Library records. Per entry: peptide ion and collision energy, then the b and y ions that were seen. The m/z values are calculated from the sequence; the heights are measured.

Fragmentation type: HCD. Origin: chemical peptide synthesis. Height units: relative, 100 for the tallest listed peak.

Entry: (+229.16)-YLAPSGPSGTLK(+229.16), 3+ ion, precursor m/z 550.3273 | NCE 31
[
(376.276, 40) y1
(416.260, 26) y6²⁺
(444.771, 13) y7²⁺
(488.287, 2) y8²⁺
(489.360, 30) y2
(506.318, 40) b2
(536.814, 36) y9²⁺
(577.355, 100) b3
(590.407, 17) y3
(647.429, 34) y4
(734.461, 19) y5
(761.440, 11) b5
(818.461, 21) b6
(831.514, 23) y6
(888.535, 9) y7
(975.567, 6) y8
]

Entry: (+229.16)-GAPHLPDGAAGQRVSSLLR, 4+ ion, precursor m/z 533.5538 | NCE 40
[
(175.119, 39) y1
(287.192, 4) b1
(288.203, 2) y2
(296.674, 44) b4²⁺
(353.216, 2) b5²⁺
(358.229, 100) b2
(401.287, 2) y3
(455.282, 57) b3
(476.264, 2) y14³⁺
(479.793, 1) y8²⁺
(488.319, 3) y4
(508.304, 4) y9²⁺
(523.285, 2) b9²⁺
(543.823, 6) y10²⁺
(575.351, 9) y5
(579.341, 4) y11²⁺
(592.340, 44) b4
(607.852, 79) y12²⁺
(665.365, 29) y13²⁺
(674.420, 8) y6
(713.892, 71) y14²⁺
(770.434, 5) y15²⁺
]

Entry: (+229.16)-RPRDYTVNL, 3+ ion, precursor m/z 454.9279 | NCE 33
[
(132.102, 30) y1
(193.639, 3) b1²⁺
(246.145, 18) y2
(320.216, 8) b3²⁺
(345.213, 2) y3
(377.730, 49) b4²⁺
(386.271, 6) b1
(459.261, 5) b5²⁺
(509.785, 38) b6²⁺
(559.319, 56) b7²⁺
(609.324, 5) y5
(616.341, 100) b8²⁺
]

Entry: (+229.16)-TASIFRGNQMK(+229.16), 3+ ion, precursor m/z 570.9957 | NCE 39
[
(331.218, 21) b1
(376.276, 100) y1
(402.255, 14) b2
(453.274, 21) b6²⁺
(481.774, 7) y6²⁺
(489.287, 43) b3
(507.316, 36) y2
(555.308, 7) y7²⁺
(602.371, 50) b4
(602.835, 7) b9²⁺
(635.375, 14) y3
(655.366, 14) y9²⁺
(668.356, 7) b10²⁺
(690.885, 21) y10²⁺
(749.440, 21) b5
(806.439, 21) y5
]

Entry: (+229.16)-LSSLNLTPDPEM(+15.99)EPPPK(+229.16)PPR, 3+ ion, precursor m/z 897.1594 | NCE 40
[
(175.119, 11) y1
(272.172, 3) y2
(343.254, 22) b1
(369.224, 24) y3
(412.271, 7) y5²⁺
(430.286, 20) b2
(460.798, 28) y6²⁺
(509.324, 33) y7²⁺
(517.318, 44) b3
(573.845, 1) y8²⁺
(630.402, 38) b4
(726.482, 4) y4
(744.445, 100) b5
(823.535, 23) y5
(857.529, 33) b6
(920.588, 34) y6
(958.577, 22) b7
(1017.641, 81) y7
(1146.683, 5) y8
(1170.657, 11) b9
]

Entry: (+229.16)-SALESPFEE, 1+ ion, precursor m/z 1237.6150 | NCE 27
[
(317.202, 4) b1
(388.239, 11) b2
(501.323, 21) b3
(521.224, 9) y4
(608.256, 5) y5
(630.366, 70) b4
(717.398, 100) b5
(814.451, 3) b6
(850.383, 2) y7
(921.420, 2) y8
(961.519, 16) b7
(1090.562, 48) b8
]

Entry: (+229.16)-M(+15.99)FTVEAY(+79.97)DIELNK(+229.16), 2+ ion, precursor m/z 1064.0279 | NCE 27
[
(376.276, 94) y1
(377.206, 71) b1
(490.319, 86) y2
(524.274, 37) b2
(603.403, 86) y3
(625.322, 39) b3
(724.390, 84) b4
(732.445, 41) y4
(845.529, 100) y5
(853.433, 57) b5
(924.470, 23) b6
(960.556, 22) y6
(1167.500, 11) b7
(1203.586, 30) y7
(1274.623, 51) y8
(1282.526, 44) b8
(1395.610, 9) b9
(1403.666, 23) y9
(1502.734, 24) y10
(1524.653, 26) b10
(1603.782, 24) y11
(1637.737, 17) b11
(1750.850, 17) y12
(1751.780, 20) b12
]

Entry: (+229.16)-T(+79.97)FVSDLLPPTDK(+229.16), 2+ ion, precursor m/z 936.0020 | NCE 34
[
(376.276, 43) y1
(411.184, 18) b1
(491.303, 5) y2
(558.253, 2) b2
(592.350, 3) y3
(657.321, 7) b3
(689.403, 11) y4
(786.456, 100) y5
(859.380, 10) b5
(899.540, 8) y6
(972.464, 7) b6
(1012.624, 6) y7
(1085.548, 10) b7
(1127.651, 2) y8
(1214.683, 4) y9
(1313.751, 2) y10
(1460.820, 2) y11
]

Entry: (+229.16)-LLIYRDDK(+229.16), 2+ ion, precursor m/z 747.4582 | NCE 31
[
(343.254, 44) b1
(376.276, 100) y1
(456.338, 40) b2
(463.251, 4) y5²⁺
(491.303, 32) y2
(502.311, 9) b6²⁺
(519.793, 4) y6²⁺
(559.824, 35) b7²⁺
(569.422, 26) b3
(576.335, 4) y7²⁺
(606.330, 15) y3
(732.486, 9) b4
]

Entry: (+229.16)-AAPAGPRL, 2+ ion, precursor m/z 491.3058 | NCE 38
[
(132.102, 9) y1
(301.207, 49) b1
(372.244, 74) b2
(425.758, 32) b7²⁺
(442.277, 6) y4
(469.297, 8) b3
(540.334, 66) b4
(597.356, 100) b5
(610.367, 46) y6
(681.404, 34) y7
]

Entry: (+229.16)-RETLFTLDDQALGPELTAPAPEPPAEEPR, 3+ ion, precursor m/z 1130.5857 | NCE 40
[
(175.119, 13) y1
(272.172, 57) y2
(349.677, 5) y6²⁺
(386.271, 5) b1
(398.203, 19) y7²⁺
(401.214, 8) y3
(438.761, 3) b5²⁺
(489.285, 7) b6²⁺
(515.314, 4) b2
(530.257, 4) y4
(545.827, 5) b7²⁺
(601.294, 5) y5
(603.340, 28) b8²⁺
(616.362, 4) b3
(660.854, 57) b9²⁺
(698.347, 15) y6
(724.883, 42) b10²⁺
(729.446, 5) b4
(737.880, 2) y14²⁺
(760.401, 22) b11²⁺
(795.400, 100) y7
(816.943, 6) b12²⁺
(845.454, 8) b13²⁺
(876.514, 5) b5
(924.442, 3) y8
(935.981, 1) y18²⁺
(958.502, 6) b15²⁺
(977.562, 6) b6
(1015.044, 1) b16²⁺
(1021.495, 24) y9
(1035.529, 1) y20²⁺
(1090.646, 4) b7
(1092.532, 8) y10
(1189.585, 60) y11
(1205.673, 24) b8
(1260.622, 15) y12
(1320.700, 37) b9
(1361.670, 15) y13
(1448.758, 7) b10
(1474.754, 5) y14
(1519.795, 9) b11
(1632.879, 5) b12
(1689.901, 5) b13
(1700.849, 3) y16
(1757.870, 5) y17
(1870.954, 1) y18
]

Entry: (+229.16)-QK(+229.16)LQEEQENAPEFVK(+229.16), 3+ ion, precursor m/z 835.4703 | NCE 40
[
(120.081, 4) imm F
(358.229, 28) b1
(376.276, 100) y1
(414.789, 19) b3²⁺
(424.758, 2) y5²⁺
(475.344, 50) y2
(478.818, 43) b4²⁺
(543.340, 48) b5²⁺
(607.861, 64) b6²⁺
(622.413, 64) y3
(671.890, 48) b7²⁺
(715.487, 22) b2
(736.411, 37) b8²⁺
(751.455, 27) y4
(793.433, 32) b9²⁺
(828.571, 14) b3
(828.951, 5) b10²⁺
(848.508, 70) y5
(919.545, 11) y6
(956.629, 14) b4
(1033.588, 6) y7
(1085.672, 15) b5
(1162.631, 2) y8
(1214.714, 11) b6
(1342.773, 4) b7
(1471.816, 3) b8
(1585.859, 4) b9
]

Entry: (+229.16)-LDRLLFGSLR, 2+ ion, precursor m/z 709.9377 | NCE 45
[
(175.119, 100) y1
(288.203, 10) y2
(343.254, 20) b1
(375.235, 3) y3
(420.779, 3) b5²⁺
(432.257, 10) y4
(458.281, 42) b2
(481.301, 16) y8²⁺
(494.313, 2) b6²⁺
(522.824, 6) b7²⁺
(538.814, 1) y9²⁺
(566.340, 7) b8²⁺
(579.325, 14) y5
(614.382, 10) b3
(622.882, 5) b9²⁺
(692.409, 20) y6
(727.466, 3) b4
(805.493, 27) y7
(840.550, 3) b5
(961.594, 4) y8
(987.619, 2) b6
(1044.640, 4) b7
(1131.672, 5) b8
]